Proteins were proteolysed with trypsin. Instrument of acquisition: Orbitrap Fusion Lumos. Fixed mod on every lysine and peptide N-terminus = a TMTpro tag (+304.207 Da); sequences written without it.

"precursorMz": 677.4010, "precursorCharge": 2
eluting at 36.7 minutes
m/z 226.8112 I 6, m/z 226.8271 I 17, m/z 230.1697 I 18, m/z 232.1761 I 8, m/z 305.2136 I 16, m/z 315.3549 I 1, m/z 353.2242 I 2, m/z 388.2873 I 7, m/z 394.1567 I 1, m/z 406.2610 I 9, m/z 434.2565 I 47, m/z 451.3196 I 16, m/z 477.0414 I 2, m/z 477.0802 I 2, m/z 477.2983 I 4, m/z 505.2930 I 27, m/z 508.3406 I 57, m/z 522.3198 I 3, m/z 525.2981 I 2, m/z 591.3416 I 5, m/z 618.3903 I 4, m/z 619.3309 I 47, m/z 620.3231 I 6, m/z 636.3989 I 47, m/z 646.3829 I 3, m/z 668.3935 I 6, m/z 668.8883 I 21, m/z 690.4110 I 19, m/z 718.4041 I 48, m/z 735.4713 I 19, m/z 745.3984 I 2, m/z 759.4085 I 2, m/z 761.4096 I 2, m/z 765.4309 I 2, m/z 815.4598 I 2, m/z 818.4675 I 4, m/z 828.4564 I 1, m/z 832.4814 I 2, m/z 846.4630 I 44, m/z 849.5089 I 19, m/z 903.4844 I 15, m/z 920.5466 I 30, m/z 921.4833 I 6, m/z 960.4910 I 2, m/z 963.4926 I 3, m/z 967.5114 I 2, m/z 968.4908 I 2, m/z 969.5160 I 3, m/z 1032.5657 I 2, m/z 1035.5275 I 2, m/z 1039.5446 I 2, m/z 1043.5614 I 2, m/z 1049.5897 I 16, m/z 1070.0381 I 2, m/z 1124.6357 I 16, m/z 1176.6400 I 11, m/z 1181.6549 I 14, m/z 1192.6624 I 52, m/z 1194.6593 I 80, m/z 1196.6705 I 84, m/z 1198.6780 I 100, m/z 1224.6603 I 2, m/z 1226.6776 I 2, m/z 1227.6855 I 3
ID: EANVQGK
How sure: 0.99
Modified residues: only the fixed ones | Monoisotopic mass: 1352.7909 Da | Precursor error: -2.6 ppm | Matched intensity: 51% | Cleavages seen: 6 of 6 | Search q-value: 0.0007 | Order taken from the database: none
Peak assignments: [(508.3406, "y2"), (718.4041, "b4"), (636.3989, "y3"), (619.3309, "b3"), (434.2565, "b1"), (846.4630, "b5"), (920.5466, "y6"), (505.2930, "b2"), (668.8883, "prec-17(2+)"), (690.4110, "a4"), (849.5089, "y5"), (735.4713, "y4"), (451.3196, "y1"), (305.2136, "tag ion"), (903.4844, "b6"), (406.2610, "a1"), (668.3935, "prec-18(2+)"), (591.3416, "a3"), (618.3903, "y3-18"), (477.2983, "a2"), (818.4675, "a5"), (832.4814, "y5-17"), (828.4564, "b5-18")]